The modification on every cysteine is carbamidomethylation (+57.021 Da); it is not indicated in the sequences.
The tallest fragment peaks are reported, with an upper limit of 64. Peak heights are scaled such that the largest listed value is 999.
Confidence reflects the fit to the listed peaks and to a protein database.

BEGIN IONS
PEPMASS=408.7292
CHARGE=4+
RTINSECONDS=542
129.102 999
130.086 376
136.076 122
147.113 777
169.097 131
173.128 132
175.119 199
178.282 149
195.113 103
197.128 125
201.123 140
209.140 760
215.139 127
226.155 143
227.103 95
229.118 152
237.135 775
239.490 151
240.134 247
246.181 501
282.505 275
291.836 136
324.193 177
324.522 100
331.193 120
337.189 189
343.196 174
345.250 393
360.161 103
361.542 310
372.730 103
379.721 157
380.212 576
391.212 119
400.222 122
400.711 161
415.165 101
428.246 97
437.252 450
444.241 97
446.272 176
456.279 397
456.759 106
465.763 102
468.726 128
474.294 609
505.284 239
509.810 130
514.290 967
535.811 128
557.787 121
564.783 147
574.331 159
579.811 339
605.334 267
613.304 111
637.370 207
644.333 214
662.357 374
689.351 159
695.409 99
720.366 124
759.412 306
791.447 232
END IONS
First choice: HVGKKPPEPGMEVVK
Certainty: almost certain, 99%
Mods: none; Chemical formula: C73H122N20O20S; Mass error: +0.7 ppm; Share of listed intensity explained: 69%; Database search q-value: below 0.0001; Protein's organism: Mus musculus
What each peak is:
y1-18	129.102
y1-17	130.086
y1	147.113
y3(2+)	173.128
int. PP	195.113
int. EV-28	201.123
a2	209.140
int. KP	226.155
int. PE	227.103
int. EV	229.118
b2	237.135
y2	246.181
b8(3+)	291.836
b9(3+)	324.193
b10(3+)	343.196
y3	345.250
int. MEV	360.161
b7(2+)	372.730
y7(2+)	380.212
int. EPGM	415.165
b8-18(2+)	428.246
b8(2+)	437.252
y4-18	456.279
y4	474.294
b10-18(2+)	505.284
b10(2+)	514.290
b11(2+)	579.811
y5	605.334
int. PGMEVV	613.304
b12(2+)	644.333
y6	662.357
y7	759.412

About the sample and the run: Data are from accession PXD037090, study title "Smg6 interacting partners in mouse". The sample was obtained from Mus musculus. Experimental condition: material: chromatoid body from testis; genotype: Smg6 germ-cell conditional knockout (Ngn3-Cre); extract: DDX4 immunoprecipitation (chromatoid body isolation). Proteolysis was carried out with trypsin. Run on LTQ Orbitrap Elite, fragmented with HCD.